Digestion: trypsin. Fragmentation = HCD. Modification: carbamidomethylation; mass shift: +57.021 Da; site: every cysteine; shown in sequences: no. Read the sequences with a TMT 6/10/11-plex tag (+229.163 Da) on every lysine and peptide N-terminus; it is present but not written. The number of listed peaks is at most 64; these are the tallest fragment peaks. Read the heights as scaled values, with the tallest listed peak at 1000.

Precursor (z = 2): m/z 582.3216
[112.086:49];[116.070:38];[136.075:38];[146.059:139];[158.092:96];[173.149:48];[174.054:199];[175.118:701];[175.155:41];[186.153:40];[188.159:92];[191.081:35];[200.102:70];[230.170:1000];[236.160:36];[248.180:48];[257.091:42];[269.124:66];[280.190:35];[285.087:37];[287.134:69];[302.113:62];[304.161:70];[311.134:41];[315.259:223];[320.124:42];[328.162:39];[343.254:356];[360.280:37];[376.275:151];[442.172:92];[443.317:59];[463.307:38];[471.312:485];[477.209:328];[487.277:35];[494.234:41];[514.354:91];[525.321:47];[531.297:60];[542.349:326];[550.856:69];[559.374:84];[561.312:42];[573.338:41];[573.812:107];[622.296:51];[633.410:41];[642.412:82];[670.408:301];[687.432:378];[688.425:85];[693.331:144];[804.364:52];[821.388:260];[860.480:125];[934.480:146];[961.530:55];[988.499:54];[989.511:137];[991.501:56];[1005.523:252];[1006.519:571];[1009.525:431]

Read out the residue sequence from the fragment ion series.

Converting the precursor at m/z 582.3216 (2+) to neutral mass gives 1162.629 Da.

The y series is read from the C-terminus and starts from water plus a proton (19.018):
y1 175.118: +156.100 = R
y2 304.161: +129.043 = E
y3 494.234: +190.073 = W(+3.99)
y4 622.296: +128.062 = Q
y5 693.331: +71.035 = A
y6 821.388: +128.057 = Q
From the last y ion to the intact peptide (MH+): 342.25 = L/I with the terminal +229.16

Stepping through the b ions from the N-terminus, beginning from a proton (1.007):
b1 343.254: +342.247 = L/I with the terminal +229.16
b2 471.312: +128.058 = Q
b3 542.349: +71.037 = A
b4 670.408: +128.059 = Q
b5 860.480: +190.072 = W(+3.99)
Last b ion to whole peptide (MH+, less water): 285.15 = a gap, perhaps E + R, or V + W

The peptide assignment is LQAQW(+3.99)ER, for which the calculated mass is 1162.630 Da. These steps cannot tell L from I.

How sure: very likely
Fragment assignments: 112.086: immonium R-NH3 | 158.092: y1-NH3 | 175.118: y1 | 200.102: int(QA) | 230.170: cleaved tag | 287.134: y2-NH3 | 302.113: int(W(+3.99)E-H2O) | 304.161: y2 | 315.259: a1 | 320.124: int(W(+3.99)E) | 328.162: int(QAQ) | 343.254: b1 | 443.317: a2 | 471.312: b2 | 477.209: y3-NH3 | 494.234: y3 | 514.354: a3 | 525.321: b3-NH3 | 542.349: b3 | 573.812: precursor-NH3++ | 622.296: y4 | 642.412: a4 | 670.408: b4 | 693.331: y5 | 804.364: y6-NH3 | 821.388: y6 | 860.480: b5